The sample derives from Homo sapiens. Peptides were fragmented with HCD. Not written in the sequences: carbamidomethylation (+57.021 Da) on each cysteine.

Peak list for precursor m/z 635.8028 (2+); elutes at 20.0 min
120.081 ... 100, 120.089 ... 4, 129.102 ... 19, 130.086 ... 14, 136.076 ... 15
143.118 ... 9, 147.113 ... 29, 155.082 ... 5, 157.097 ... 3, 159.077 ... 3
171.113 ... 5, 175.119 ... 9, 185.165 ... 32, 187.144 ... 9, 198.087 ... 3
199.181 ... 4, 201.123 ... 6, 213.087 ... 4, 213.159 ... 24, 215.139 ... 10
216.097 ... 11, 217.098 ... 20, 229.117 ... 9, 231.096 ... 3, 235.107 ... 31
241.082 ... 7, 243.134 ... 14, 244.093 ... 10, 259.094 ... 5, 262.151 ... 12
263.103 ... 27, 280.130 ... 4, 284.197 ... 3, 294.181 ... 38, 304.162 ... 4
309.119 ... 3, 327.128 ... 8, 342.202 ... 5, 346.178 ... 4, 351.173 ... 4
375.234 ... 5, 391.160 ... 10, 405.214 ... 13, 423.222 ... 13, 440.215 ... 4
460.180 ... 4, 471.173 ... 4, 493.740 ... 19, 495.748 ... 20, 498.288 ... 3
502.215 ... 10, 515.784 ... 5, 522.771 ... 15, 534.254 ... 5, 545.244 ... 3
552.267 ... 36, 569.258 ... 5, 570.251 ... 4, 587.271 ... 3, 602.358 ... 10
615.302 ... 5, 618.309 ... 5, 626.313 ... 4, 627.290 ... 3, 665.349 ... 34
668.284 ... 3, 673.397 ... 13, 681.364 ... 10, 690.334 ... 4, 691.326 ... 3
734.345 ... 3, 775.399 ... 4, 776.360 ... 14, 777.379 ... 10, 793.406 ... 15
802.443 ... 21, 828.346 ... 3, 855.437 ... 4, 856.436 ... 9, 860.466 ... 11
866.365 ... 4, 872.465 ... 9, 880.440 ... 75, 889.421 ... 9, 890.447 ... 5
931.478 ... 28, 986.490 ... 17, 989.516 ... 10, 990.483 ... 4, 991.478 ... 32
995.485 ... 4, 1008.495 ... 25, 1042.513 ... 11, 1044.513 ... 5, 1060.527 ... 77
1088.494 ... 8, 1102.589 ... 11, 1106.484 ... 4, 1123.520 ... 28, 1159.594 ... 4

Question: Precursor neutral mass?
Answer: Neutral mass = 2 × (m/z − 1.00728) = 1269.591 Da.

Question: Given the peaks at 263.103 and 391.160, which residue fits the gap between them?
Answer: The observed gap, 128.057, agrees with the residue mass of glutamine (Q), 128.059.

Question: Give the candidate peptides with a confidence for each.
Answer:
- FDQSQIQ(+0.98)EFK (99%)

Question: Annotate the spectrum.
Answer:
- 147.113: y1
- 294.181: y2
- 423.222: y3
- 552.267: y4
- 665.349: y5
- 793.406: y6
- 880.440: y7
- 1008.495: y8
- 1123.520: y9
- 263.103: b2
- 391.160: b3
- 129.102: y1-H2O
- 130.086: y1-NH3
- 405.214: y3-H2O
- 534.254: y4-H2O
- 775.399: y6-H2O
- 990.483: y8-H2O
- 991.478: y8-NH3
- 495.748: y8-H2O 2+
- 460.180: b4-H2O
- 1106.484: b9-H2O
- 235.107: a2
- 627.290: precursor-NH3 2+
- 198.087: int(QS-H2O)
- 215.139: int(IQ(+0.98)-CO)
- 216.097: int(QS)
- 231.096: int(Q(+0.98)E-CO)
- 241.082: int(Q(+0.98)E-H2O)
- 243.134: int(IQ(+0.98))
- 244.093: int(DQ)
- 259.094: int(Q(+0.98)E)
- 120.081: immonium F

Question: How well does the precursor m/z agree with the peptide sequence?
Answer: Calc. m/z 635.8011, error +2.6 ppm.

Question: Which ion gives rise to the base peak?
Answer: The peak at m/z 120.081 comes from immonium F, that is, the immonium ion of phenylalanine.

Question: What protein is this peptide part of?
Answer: Myosin regulatory light polypeptide 9 (MYL9, P24844), residues 26 to 35; number of other genes with the same peptide: 3.